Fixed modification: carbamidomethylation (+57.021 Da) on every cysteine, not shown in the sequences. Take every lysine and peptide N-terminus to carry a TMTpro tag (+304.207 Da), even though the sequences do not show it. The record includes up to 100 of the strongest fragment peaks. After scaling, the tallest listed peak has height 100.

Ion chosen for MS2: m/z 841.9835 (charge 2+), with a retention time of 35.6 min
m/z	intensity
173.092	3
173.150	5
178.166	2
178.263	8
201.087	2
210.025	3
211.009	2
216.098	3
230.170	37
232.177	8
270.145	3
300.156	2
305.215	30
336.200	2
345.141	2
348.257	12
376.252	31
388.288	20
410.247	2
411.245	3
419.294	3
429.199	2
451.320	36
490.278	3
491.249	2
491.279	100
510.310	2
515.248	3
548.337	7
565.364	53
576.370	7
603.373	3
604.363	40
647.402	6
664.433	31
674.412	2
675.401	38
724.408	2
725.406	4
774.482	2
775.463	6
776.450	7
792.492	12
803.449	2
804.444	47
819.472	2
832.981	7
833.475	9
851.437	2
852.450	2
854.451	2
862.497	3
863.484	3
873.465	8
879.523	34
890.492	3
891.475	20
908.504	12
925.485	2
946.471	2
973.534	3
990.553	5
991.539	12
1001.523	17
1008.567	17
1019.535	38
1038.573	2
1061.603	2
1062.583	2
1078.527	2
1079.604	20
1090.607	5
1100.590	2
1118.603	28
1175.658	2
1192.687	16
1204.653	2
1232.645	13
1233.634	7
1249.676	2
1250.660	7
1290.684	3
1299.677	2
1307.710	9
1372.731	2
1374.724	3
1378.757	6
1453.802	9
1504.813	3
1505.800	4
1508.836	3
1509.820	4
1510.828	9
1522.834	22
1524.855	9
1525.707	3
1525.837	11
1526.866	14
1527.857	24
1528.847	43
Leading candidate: ADIAESQVNK
Certainty: secure
Chemical formula: C60[13C]14H125N15[15N]4O24
Calculated mass: 1681.9496 Da
Share of listed intensity explained: 69%
Bond coverage: 9 of 9
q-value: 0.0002
Measured neutral mass: 1681.952 Da
Residues the ladder does not order: none
Annotated peaks:
451.32: y1
565.36: y2
664.43: y3
792.49: y4
879.52: y5
1008.57: y6
1079.60: y7
1192.69: y8
1307.71: y9
376.25: b1
491.28: b2
604.36: b3
675.40: b4
804.44: b5
891.48: b6
1019.54: b7
1118.60: b8
1232.65: b9
548.34: y2-NH3
647.40: y3-NH3
774.48: y4-H2O
775.46: y4-NH3
862.50: y5-NH3
990.55: y6-H2O
991.54: y6-NH3
1062.58: y7-NH3
1175.66: y8-NH3
1290.68: y9-NH3
873.47: b6-H2O
1001.52: b7-H2O
1100.59: b8-H2O
348.26: a1
576.37: a3
776.45: a5
863.48: a6
1090.61: a8
1204.65: a9
832.98: precursor-H2O++
833.48: precursor-NH3++
173.09: int(AE-CO)
201.09: int(AE)
216.10: int(SQ)
300.16: int(DIA)
345.14: int(ESQ)
429.20: int(DIAE)
305.22: whole tag

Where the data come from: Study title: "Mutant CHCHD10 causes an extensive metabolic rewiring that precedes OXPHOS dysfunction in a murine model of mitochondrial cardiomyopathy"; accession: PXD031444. organism=Mus musculus. The sample: material: heart. The proteins were cleaved with trypsin. Spectra were acquired by HCD fragmentation; the instrument was Orbitrap Fusion Lumos.